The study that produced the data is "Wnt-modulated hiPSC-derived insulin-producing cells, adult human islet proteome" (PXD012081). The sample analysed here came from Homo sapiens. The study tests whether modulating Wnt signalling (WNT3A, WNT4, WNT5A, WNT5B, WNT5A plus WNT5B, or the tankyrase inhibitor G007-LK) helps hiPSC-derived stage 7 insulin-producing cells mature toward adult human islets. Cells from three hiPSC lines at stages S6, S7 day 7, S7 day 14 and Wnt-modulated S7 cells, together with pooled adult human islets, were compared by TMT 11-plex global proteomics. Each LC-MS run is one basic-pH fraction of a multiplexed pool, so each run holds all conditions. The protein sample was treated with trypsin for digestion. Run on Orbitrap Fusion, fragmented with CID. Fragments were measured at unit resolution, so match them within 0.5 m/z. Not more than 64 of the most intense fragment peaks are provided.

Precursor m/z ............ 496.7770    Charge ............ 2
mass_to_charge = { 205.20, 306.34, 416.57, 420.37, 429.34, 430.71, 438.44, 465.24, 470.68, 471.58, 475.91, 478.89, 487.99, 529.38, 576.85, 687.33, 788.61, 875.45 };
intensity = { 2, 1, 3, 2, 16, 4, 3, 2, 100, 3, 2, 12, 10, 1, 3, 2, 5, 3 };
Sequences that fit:
1) [TMT6plex]-LQSETSV | 90%
Theoretical neutral mass: 991.5389 Da; Bond coverage: 3 of 6; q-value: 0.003
Ion assignments: 205.20 = y2 | 306.34 = y3 | 487.99 = precursor-18^2+ | 687.33 = b4 | 788.61 = b5 | 875.45 = b6